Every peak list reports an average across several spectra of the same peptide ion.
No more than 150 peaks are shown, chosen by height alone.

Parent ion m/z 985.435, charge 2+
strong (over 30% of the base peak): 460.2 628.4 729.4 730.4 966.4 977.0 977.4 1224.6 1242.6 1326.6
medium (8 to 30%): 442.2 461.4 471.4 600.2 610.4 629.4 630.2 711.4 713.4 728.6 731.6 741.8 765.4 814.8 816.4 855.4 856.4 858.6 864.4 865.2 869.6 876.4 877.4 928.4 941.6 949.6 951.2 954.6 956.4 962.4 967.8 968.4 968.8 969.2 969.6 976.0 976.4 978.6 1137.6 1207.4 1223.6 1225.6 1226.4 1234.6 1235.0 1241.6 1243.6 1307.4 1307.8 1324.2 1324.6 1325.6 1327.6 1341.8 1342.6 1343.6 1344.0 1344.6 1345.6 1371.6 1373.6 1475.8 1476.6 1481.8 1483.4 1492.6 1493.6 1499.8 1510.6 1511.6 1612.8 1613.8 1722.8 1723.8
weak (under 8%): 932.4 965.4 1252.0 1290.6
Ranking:
- DQNLQM[+15.9949]SC[+57.0215]TFTPAPDTK, near certain, 99%
Chemical formula: C81H128N22O31S2 | Intensity explained: 44% | Bond coverage: 11 of 16
Peak labels:
442.2	y4-H2O
460.2	y4
628.4	y6
629.4	y6 13C
711.4	y7-H2O
729.4	y7
730.4	y7 13C
816.4	b7-NH3
876.4	y8
965.4	a8
977.4	y9
978.6	y9 13C
1137.6	y10
1224.6	y11
1225.6	y11 13C
1241.6	b10
1324.6	b11-H2O
1325.6	b11-NH3
1342.6	b11
1343.6	b11 13C
1371.6	y12
1492.6	b13-H2O
1493.6	b13-NH3
1499.8	y13
1510.6	b13
1511.6	b13 13C
1612.8	y14
1613.8	y14 13C
1722.8	b15
1723.8	b15 13C

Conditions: This one is from Danio rerio. Fragmentation type: CID. Fragment masses are of low resolution, good to about 0.5 m/z.